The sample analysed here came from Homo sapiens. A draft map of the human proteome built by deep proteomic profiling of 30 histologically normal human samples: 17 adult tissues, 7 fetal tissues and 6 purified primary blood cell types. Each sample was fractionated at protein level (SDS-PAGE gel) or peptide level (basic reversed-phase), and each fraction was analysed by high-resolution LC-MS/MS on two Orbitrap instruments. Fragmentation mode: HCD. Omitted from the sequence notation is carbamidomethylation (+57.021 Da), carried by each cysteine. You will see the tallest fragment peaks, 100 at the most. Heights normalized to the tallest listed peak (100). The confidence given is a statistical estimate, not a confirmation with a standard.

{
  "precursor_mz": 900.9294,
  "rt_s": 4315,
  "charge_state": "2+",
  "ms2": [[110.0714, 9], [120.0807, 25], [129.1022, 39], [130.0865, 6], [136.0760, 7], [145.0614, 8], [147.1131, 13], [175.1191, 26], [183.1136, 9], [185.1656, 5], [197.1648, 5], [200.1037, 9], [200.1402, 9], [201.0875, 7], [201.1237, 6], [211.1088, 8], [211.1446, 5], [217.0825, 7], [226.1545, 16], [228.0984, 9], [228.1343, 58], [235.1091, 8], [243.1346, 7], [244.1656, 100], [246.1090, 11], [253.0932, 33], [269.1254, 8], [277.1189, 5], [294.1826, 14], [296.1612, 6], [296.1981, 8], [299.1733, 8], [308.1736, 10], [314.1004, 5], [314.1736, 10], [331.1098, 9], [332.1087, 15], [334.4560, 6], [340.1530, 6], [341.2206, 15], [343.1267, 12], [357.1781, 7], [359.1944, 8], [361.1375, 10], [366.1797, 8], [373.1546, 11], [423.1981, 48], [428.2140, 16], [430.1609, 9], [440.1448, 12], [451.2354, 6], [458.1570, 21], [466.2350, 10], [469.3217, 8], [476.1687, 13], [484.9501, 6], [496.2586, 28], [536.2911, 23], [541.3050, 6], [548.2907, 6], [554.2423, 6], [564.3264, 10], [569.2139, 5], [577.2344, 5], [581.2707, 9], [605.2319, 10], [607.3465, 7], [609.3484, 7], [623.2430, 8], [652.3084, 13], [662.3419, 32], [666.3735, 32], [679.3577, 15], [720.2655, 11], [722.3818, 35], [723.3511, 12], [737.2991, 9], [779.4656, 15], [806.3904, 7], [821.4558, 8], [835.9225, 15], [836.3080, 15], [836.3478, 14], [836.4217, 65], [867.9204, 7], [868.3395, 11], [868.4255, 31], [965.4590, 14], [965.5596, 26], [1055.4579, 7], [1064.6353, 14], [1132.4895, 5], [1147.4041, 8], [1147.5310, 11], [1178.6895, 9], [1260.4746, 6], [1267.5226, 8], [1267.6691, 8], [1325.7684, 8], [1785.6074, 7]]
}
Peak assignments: immonium H (110.0714); immonium F (120.0807); y1-H2O (129.1022); y1-NH3 (130.0865); b2 (145.0614); y1 (147.1131); y2-H2O (226.1545); b3-H2O (228.0984); y2 (244.1656); b3 (246.1090); int GLH (308.1736); int TDD-H2O (314.1004); int TDD (332.1087); b4-H2O (343.1267); y3 (359.1944); b4 (361.1375); int LHD (366.1797); int GLHD (423.1981); b5-H2O (458.1570); b5 (476.1687); y4 (496.2586); b6-H2O (605.2319); y5 (609.3484); b6 (623.2430); y6 (666.3735); b8 (836.3478)
Assignment: SGTDDFNVWIGLHDPK
Estimated confidence: confident, 99%
Modifications: none
Theoretical neutral mass: 1799.8479 Da
Mass error: -2.0 ppm
Intensity explained: 35%
Protein match: Lithostathine-1-alpha (REG1A, P05451)
Residues: 91-106
Neutral mass: 1799.844 Da